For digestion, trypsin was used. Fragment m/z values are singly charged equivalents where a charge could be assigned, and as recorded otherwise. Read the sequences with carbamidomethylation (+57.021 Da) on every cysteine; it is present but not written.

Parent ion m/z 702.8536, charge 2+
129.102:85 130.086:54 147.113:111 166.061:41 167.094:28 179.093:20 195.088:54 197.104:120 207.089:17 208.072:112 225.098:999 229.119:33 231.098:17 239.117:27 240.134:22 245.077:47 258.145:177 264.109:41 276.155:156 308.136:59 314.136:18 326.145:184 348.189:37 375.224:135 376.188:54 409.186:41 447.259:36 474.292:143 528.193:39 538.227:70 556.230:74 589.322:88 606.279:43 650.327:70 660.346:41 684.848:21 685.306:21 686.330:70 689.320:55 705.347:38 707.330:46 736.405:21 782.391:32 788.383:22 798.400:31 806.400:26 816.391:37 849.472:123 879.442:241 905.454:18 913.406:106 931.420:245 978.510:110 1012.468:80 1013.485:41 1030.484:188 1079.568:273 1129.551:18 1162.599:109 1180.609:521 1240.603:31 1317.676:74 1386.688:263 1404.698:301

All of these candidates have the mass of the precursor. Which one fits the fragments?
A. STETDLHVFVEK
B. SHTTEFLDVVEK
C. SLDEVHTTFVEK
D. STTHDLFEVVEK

Final answer: B, SHTTEFLDVVEK.

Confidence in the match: 99%
Matched peaks: b2 225.098, y10 1180.609, p 1404.698, y9 1079.568, b8 931.420, b9 1030.484, b3 326.145, y2-H2O 258.145, y2 276.155, y4 474.292, y3 375.224, y7 849.472, a2 197.104, y1 147.113, y8 978.510, y10-H2O 1162.599, b8-H2O 913.406, y5 589.322, y1-H2O 129.102, b9-H2O 1012.468, y11 1317.676, b5 556.230, y11-H2O++ 650.327, b5-H2O 538.227, b3-H2O 308.136, FLD internal 376.188, y1-NH3 130.086, b4-H2O 409.186, b7 816.391, LD internal 229.119, b10 1129.551, b2-H2O 207.089, TE internal 231.098